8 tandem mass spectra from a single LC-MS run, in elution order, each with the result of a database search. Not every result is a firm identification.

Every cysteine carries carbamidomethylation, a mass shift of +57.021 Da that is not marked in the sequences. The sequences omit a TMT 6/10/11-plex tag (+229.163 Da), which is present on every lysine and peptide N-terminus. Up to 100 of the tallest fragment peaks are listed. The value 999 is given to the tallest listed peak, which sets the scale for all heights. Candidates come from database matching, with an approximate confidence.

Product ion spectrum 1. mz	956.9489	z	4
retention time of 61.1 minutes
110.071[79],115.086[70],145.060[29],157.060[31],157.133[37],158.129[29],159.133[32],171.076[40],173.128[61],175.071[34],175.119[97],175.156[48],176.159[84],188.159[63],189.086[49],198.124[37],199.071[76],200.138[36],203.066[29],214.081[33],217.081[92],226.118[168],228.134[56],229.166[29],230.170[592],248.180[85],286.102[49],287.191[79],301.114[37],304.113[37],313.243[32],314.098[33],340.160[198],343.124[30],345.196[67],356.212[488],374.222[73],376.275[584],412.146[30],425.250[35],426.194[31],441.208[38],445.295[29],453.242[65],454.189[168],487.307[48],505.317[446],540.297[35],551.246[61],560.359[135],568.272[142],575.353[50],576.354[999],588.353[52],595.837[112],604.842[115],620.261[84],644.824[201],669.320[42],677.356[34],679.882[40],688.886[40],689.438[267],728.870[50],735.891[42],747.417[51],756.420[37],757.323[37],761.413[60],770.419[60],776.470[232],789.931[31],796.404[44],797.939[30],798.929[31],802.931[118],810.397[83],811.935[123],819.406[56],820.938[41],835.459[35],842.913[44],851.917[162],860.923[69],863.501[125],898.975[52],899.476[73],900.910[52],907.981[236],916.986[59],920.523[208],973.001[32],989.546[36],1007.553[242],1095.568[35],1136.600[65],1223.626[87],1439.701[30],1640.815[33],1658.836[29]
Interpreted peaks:
- y1 +K, 376.275
- y2 +E, 505.317
- y3 +A, 576.354
- y4 +I, 689.438
- y5 +S, 776.470
- y6 +S, 863.501
- y7 +G, 920.523
- y8 +S, 1007.553
- y9 +E, 1136.600
- y10 +S, 1223.626
- y12 +SE, 1439.701
- b1 +G, 287.191
- b2 +S(ph), 454.189
- b3 +P, 551.246
- b11++, 819.406
- y2-H2O, 487.307
- y8-H2O, 989.546
- b2-H3PO4, 356.212
- b4-H3PO4, 540.297
- b4-H2O, 620.261
- b5-H3PO4, 677.356
- b5-H2O, 757.323
- b8-H3PO4++, 604.842
- b8-H2O++, 644.824
- b10-H3PO4++, 688.886
- b10-H2O++, 728.870
- b11-H3PO4++, 770.419
- b11-H2O++, 810.397
- b12-H3PO4++, 860.923
- b12-H2O++, 900.910
- a2, 426.194
- internal SG, 145.060
- internal SS-H2O, 157.060
- internal SS, 175.071
- internal SE-CO, 189.086
- internal PQ-CO, 198.124
- internal SE-H2O, 199.071
- internal NL-CO, 200.138
- internal DS, 203.066
- internal SE, 217.081
- internal PQ, 226.118
- internal NL, 228.134
- internal SES-H2O, 286.102
- internal SES, 304.113
- internal PQN, 340.160
- internal SK, 445.295
- internal PQNL, 453.242
- internal PQNLD, 568.272
- imm(H), 110.071
- whole tag, 230.170
Candidate: GS(ph)PSHSKSPAYT(ph)PQNLDSESESGSSIAEK
P(correct): 0.60
Lower-ranked matches: GS(ph)PSHSKS(ph)PAYTPQNLDSESESGSSIAEK 0.25; GS(ph)PSHS(ph)KSPAYTPQNLDSESESGSSIAEK 0.05
The peaks do not settle the modification site.
Observed mass: 3823.766 Da

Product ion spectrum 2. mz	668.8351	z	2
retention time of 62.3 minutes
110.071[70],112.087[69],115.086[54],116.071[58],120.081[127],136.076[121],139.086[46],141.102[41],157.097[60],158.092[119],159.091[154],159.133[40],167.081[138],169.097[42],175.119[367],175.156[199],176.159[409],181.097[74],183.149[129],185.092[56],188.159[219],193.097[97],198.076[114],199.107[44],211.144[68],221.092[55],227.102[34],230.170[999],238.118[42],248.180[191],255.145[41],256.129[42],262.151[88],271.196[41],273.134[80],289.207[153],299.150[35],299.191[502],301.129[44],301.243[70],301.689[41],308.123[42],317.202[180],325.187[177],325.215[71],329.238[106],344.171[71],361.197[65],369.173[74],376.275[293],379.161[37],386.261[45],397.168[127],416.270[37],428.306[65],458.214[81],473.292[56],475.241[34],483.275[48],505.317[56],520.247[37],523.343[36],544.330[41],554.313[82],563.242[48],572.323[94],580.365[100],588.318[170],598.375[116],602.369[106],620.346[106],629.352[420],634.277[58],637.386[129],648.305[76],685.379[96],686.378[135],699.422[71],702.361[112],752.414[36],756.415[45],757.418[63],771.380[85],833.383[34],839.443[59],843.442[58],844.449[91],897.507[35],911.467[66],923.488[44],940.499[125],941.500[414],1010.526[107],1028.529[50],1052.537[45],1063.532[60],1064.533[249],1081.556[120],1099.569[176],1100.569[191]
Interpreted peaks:
- y1 +R, 175.119
- y2 +W, 361.197
- y3 +N, 475.241
- y4 +I, 588.318
- y5 +P, 685.379
- y6 +A, 756.415
- y7 +S, 843.442
- y8 +P, 940.499
- b1 +S(ph), 397.168
- y1-NH3, 158.092
- y2-NH3, 344.171
- y3-NH3, 458.214
- b3-H3PO4, 483.275
- b3-H2O, 563.242
- b4-H3PO4, 554.313
- b4-H2O, 634.277
- a1, 369.173
- imm(R-NH3), 112.087
- imm(W), 159.091
- whole tag, 230.170
Candidate: S(ph)PSAPINWR
P(correct): 0.99
Theoretical neutral mass: 1335.6539 Da
Observed mass: 1335.656 Da

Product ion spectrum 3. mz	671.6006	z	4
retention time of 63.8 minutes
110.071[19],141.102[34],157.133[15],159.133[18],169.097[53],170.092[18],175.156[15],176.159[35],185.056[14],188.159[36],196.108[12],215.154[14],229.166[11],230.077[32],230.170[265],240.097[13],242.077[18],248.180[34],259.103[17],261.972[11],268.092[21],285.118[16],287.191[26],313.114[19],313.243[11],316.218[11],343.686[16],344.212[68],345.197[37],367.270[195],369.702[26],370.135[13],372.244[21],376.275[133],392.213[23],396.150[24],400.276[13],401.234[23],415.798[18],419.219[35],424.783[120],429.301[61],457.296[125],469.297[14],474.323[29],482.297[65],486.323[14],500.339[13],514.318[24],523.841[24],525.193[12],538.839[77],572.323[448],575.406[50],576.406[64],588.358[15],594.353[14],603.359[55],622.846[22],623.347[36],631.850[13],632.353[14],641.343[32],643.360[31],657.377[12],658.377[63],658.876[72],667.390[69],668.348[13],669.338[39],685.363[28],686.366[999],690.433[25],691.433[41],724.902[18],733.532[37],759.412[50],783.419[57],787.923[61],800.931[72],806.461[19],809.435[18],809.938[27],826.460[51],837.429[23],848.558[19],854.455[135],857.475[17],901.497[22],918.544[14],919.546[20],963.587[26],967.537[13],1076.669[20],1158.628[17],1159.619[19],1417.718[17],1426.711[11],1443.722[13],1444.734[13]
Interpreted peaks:
- y1 +K, 376.275
- y2 +K, 733.532
- y2++, 367.270
- y3 +D, 848.558
- y3++, 424.783
- y4 +D, 963.587
- y4++, 482.297
- y5 +L, 1076.669
- y5++, 538.839
- y6++ +E, 603.359
- y7++ +Q, 667.390
- y8++ +D, 724.902
- b1 +G, 287.191
- b2 +G, 344.212
- b3 +I, 457.296
- b4 +D, 572.323
- b5 +N, 686.366
- b6 +P, 783.419
- b7 +A, 854.455
- b8 +I, 967.537
- y6-H2O++, 594.353
- y7-H2O++, 658.377
- y7-NH3++, 658.876
- y9-H3PO4++, 759.412
- y10-H3PO4++, 809.938
- b5-NH3, 669.338
- b7-NH3, 837.429
- a2, 316.218
- a3, 429.301
- a7, 826.460
- internal PA-CO, 141.102
- internal PA, 169.097
- internal DN, 230.077
- whole tag, 230.170
Candidate: GGIDNPAITS(ph)DQELDDKK
P(correct): 0.90
Lower-ranked matches: GGIDNPAIT(ph)SDQELDDKK 0.05
The peaks do not settle the modification site.
Theoretical neutral mass: 2682.3722 Da
Observed mass: 2682.373 Da

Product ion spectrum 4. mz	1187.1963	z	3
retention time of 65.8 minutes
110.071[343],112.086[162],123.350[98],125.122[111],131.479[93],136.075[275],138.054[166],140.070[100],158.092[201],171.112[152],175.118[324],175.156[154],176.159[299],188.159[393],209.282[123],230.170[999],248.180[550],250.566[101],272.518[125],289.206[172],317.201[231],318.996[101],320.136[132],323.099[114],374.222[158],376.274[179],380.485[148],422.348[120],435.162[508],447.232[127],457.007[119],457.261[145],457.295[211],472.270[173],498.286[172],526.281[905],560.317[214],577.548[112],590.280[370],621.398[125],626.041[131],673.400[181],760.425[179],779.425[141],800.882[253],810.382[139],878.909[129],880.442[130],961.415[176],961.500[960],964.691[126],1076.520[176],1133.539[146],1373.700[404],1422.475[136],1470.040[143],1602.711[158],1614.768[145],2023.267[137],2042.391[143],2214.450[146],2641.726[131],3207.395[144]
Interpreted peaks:
- y1 +R, 175.118
- y4 +GQS, 447.232
- y5 +L, 560.317
- y6 +L, 673.400
- y7 +S, 760.425
- y9 +SN, 961.500
- y10 +D, 1076.520
- y13 +PTV, 1373.700
- b1 +S, 317.201
- b2 +G, 374.222
- y1-NH3, 158.092
- b3-CH4SO, 457.261
- b4-H3PO4, 590.280
- a1, 289.206
- imm(R-NH3), 112.086
- imm(Y), 136.075
- whole tag, 230.170
Candidate: SGM(ox)S(ph)PEQSRFQSDSSSYPTVDSNSLLGQSR
P(correct): 0.80
Observed mass: 3558.567 Da

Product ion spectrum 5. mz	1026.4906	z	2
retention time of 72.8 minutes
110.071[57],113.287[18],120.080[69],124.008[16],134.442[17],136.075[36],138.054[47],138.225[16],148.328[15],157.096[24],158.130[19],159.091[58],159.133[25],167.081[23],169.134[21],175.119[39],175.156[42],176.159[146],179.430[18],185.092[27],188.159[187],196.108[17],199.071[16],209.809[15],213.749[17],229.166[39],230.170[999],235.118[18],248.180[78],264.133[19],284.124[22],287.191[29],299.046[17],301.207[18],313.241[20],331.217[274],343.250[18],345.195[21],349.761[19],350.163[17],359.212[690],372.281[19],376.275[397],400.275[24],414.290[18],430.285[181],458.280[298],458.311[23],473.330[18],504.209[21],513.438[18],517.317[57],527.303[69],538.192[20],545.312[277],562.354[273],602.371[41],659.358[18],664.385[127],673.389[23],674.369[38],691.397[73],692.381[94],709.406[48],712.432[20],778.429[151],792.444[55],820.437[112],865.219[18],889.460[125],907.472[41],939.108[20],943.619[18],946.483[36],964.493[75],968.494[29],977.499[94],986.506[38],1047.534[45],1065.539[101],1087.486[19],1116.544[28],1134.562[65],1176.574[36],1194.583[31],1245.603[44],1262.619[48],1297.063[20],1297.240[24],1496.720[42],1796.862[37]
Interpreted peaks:
- y1 +K, 376.275
- y2 +W, 562.354
- y3 +E, 691.397
- y4 +S, 778.429
- y5 +E, 907.472
- y6 +G, 964.493
- y7 +T, 1065.539
- b1 +E, 359.212
- b2 +V, 458.280
- b3 +S, 545.312
- b4 +F, 692.381
- b5 +Q, 820.437
- y3-H2O, 673.389
- y6-H2O, 946.483
- y8-H3PO4, 1134.562
- y9-H3PO4, 1262.619
- y11-H3PO4, 1496.720
- b3-H2O, 527.303
- b4-H2O, 674.369
- b6-H3PO4, 889.460
- b8-H3PO4, 1047.534
- b9-H3PO4, 1176.574
- a1, 331.217
- a2, 430.285
- a3, 517.317
- a4, 664.385
- a5, 792.444
- precursor-H3PO4++, 977.499
- imm(F), 120.080
- imm(W), 159.091
- whole tag, 230.170
Candidate: EVSFQS(ph)TGESEWK
P(correct): 0.98
Theoretical neutral mass: 2050.9654 Da
Observed mass: 2050.967 Da

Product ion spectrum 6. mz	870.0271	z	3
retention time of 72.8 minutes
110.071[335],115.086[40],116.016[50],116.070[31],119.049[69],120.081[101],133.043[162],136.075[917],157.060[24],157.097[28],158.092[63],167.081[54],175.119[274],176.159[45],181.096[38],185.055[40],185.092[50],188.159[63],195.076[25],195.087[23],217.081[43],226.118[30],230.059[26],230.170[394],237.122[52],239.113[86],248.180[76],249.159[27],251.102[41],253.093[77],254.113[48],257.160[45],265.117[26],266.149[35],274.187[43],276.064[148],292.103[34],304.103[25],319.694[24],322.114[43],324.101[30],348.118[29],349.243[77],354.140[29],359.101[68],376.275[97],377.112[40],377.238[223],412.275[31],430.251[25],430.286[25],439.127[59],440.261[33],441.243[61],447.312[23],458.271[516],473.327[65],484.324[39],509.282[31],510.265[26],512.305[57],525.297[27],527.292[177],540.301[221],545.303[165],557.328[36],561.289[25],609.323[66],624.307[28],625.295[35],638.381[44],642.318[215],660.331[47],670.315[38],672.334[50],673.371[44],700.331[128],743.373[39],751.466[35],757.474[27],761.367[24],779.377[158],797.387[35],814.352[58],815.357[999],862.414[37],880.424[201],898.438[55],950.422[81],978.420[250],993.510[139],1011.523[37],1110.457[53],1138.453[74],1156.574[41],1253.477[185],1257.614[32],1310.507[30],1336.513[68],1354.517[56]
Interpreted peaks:
- y1 +R, 175.119
- y2 +V, 274.187
- y4 +PS, 458.271
- y5 +S, 545.303
- y6 +D, 660.331
- y7 +H, 797.387
- b1 +F, 377.238
- b2 +Y, 540.301
- b3 +C, 700.331
- b4 +D, 815.357
- b5 +Y, 978.420
- b6 +C, 1138.453
- b7 +D, 1253.477
- b8 +T, 1354.517
- y1-NH3, 158.092
- y2-NH3, 257.160
- y4-H2O, 440.261
- y4-NH3, 441.243
- y5-H2O, 527.292
- y6-H2O, 642.318
- y7-H2O, 779.377
- y8-H3PO4, 880.424
- y9-H3PO4, 993.510
- y10-H3PO4, 1156.574
- y11-H3PO4, 1257.614
- b8-H2O, 1336.513
- a1, 349.243
- a2, 512.305
- a3, 672.334
- a5, 950.422
- a6, 1110.457
- internal SP-CO, 157.097
- internal SP-H2O, 167.081
- internal SP, 185.092
- internal DT, 217.081
- internal TY-CO, 237.122
- internal HD, 253.093
- internal TY, 265.117
- internal CD, 276.064
- internal YC, 324.101
- internal CDT-H2O, 359.101
- internal CDT, 377.112
- internal YCD, 439.127
- imm(H), 110.071
- imm(F), 120.081
- imm(C(cam)), 133.043
- imm(Y), 136.075
- whole tag, 230.170
Candidate: FYCDYCDTYLT(ph)HDSPSVR
P(correct): 0.55
Lower-ranked matches: FYCDYCDTYLTHDS(ph)PSVR 0.45
The peaks do not settle the modification site.
Observed mass: 2607.059 Da

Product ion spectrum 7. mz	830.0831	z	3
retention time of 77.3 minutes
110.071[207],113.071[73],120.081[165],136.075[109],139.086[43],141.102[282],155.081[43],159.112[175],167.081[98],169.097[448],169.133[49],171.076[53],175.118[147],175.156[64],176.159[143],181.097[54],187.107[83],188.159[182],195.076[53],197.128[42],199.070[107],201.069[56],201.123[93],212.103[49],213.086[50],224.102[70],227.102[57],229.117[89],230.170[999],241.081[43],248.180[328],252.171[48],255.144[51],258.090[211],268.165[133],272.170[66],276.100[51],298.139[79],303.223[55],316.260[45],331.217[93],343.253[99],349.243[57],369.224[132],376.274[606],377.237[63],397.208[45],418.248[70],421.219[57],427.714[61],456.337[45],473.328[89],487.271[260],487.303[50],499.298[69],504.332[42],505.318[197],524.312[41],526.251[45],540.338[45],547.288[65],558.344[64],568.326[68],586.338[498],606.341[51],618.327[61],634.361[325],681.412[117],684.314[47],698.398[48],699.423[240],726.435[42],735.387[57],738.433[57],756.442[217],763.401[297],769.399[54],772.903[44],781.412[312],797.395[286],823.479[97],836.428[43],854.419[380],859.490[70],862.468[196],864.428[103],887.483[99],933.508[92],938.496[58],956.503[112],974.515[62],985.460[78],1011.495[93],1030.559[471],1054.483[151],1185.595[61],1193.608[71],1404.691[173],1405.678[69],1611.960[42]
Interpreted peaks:
- y1 +K, 376.274
- y2 +E, 505.318
- y3 +E, 634.361
- y4 +E, 763.401
- y5 +V, 862.468
- y6 +A, 933.508
- y7 +P, 1030.559
- b1 +T, 331.217
- b2 +S, 418.248
- b4 +S(ph)V, 684.314
- b5 +L, 797.395
- b6 +G, 854.419
- b7 +M, 985.460
- y2-H2O, 487.303
- b3-H3PO4, 487.271
- b4-H3PO4, 586.338
- b5-H3PO4, 699.423
- b6-H3PO4, 756.442
- b7-H3PO4, 887.483
- b8-H3PO4, 974.515
- b8-H2O, 1054.483
- a1, 303.223
- a5, 769.399
- internal GMS-H2O, 258.090
- internal PAV, 268.165
- internal GMS, 276.100
- internal PAVE, 397.208
- internal PAVEE, 526.251
- whole tag, 230.170
Candidate: TSS(ph)VLGMSVESAPAVEEEK
P(correct): 0.95
Theoretical neutral mass: 2487.2221 Da
Observed mass: 2487.227 Da

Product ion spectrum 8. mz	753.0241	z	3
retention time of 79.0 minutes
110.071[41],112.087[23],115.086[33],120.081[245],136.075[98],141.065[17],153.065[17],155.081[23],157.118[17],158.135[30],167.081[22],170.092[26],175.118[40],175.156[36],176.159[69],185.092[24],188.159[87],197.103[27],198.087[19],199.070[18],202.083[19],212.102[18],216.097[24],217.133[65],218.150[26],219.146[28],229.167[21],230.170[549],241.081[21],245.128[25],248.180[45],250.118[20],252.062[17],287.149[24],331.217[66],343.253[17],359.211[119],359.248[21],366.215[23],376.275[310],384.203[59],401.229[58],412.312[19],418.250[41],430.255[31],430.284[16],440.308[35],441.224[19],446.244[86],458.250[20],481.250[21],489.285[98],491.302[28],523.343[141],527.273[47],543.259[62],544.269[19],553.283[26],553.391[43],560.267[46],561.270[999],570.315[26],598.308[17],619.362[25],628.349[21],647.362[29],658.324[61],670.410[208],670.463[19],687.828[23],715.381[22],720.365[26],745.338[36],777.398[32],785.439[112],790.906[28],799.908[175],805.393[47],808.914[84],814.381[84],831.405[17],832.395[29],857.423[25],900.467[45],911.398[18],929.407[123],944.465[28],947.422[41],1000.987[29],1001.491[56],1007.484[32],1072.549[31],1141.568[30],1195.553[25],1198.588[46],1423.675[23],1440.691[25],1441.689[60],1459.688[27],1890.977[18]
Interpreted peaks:
- y1 +K, 376.275
- y2 +F, 523.343
- y3 +F, 670.410
- y4 +D, 785.439
- y5 +D, 900.467
- y7 +AT, 1072.549
- b1 +E, 359.211
- b2 +S, 446.244
- b3 +D, 561.270
- b4 +P, 658.324
- b5 +F, 805.393
- b6++ +R, 481.250
- y1-NH3, 359.248
- y8-H3PO4, 1141.568
- y9-H3PO4, 1198.588
- y12-H3PO4++, 799.908
- y13-H3PO4++, 857.423
- b3-H2O, 543.259
- b6-NH3, 944.465
- b7-NH3, 1001.491
- b8-H3PO4++, 544.269
- b11-H3PO4++, 687.828
- b12-H3PO4++, 745.338
- a1, 331.217
- a2, 418.250
- a5, 777.398
- precursor-H3PO4+++, 720.365
- internal PF-CO, 217.133
- internal PF, 245.128
- internal PFR, 401.229
- internal PFRG, 458.250
- imm(R-NH3), 112.087
- imm(F), 120.081
- whole tag, 230.170
Candidate: ESDPFRGS(ph)ATDDFFK
P(correct): 0.95
Theoretical neutral mass: 2256.0506 Da
Observed mass: 2256.050 Da

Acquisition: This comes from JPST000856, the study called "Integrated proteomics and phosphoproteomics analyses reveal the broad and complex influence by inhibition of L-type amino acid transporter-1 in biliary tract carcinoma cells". Sample organism: Homo sapiens. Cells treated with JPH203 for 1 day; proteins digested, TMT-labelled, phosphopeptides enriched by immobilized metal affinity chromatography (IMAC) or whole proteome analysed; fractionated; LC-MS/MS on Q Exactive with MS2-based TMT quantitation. Digestion: trypsin. Instrument used: Q Exactive.